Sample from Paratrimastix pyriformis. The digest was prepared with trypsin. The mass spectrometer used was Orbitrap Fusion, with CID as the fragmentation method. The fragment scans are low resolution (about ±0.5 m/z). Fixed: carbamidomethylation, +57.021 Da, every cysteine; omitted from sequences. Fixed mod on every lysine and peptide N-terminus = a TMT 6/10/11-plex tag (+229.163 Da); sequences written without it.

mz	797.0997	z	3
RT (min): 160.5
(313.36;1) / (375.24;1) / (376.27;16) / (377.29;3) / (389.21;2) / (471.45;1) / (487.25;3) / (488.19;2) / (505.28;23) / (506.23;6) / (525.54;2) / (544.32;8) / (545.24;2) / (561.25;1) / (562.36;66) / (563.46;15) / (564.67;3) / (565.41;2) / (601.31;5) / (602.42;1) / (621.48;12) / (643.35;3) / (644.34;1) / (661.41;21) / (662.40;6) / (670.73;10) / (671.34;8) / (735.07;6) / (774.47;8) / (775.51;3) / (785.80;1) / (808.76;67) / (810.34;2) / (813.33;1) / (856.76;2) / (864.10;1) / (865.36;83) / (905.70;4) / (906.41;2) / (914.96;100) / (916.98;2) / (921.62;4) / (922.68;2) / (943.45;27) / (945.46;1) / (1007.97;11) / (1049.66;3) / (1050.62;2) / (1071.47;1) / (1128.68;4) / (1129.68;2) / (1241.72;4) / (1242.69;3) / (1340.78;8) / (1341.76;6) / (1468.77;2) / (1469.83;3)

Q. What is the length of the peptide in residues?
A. Peptide length = 17 residues.

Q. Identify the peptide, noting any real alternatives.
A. WGQPDEEGLVQFLVGEK (very high, 99%)

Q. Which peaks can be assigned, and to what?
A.
376.27 → y1
377.29 → y1 iso1
487.25 → y2-H2O
505.28 → y2
506.23 → y2 iso1
544.32 → y3-H2O
545.24 → y3-H2O iso1
562.36 → y3
563.46 → y3 iso1
601.31 → b3
602.42 → b3 iso1
621.48 → b9 2+
643.35 → y4-H2O
644.34 → y4-H2O iso1
661.41 → y4
662.40 → y4 iso1
670.73 → b10 2+
735.07 → b11 2+
774.47 → y5
775.51 → y5 iso1
808.76 → b12 2+
865.36 → b13 2+
905.70 → b14-H2O 2+
914.96 → b14 2+
921.62 → y6
922.68 → y6 iso1
943.45 → b15 2+
1007.97 → b16 2+
1049.66 → y7
1071.47 → b7
1128.68 → b8
1129.68 → b8 iso1
1241.72 → b9
1242.69 → b9 iso1
1340.78 → b10
1341.76 → b10 iso1
1468.77 → b11

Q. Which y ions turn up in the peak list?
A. y1, y2, y3, y4, y5, y6 and y7.

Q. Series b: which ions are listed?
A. b3, b7, b8, b9, b10, b11, b12, b13, b14, b15 and b16.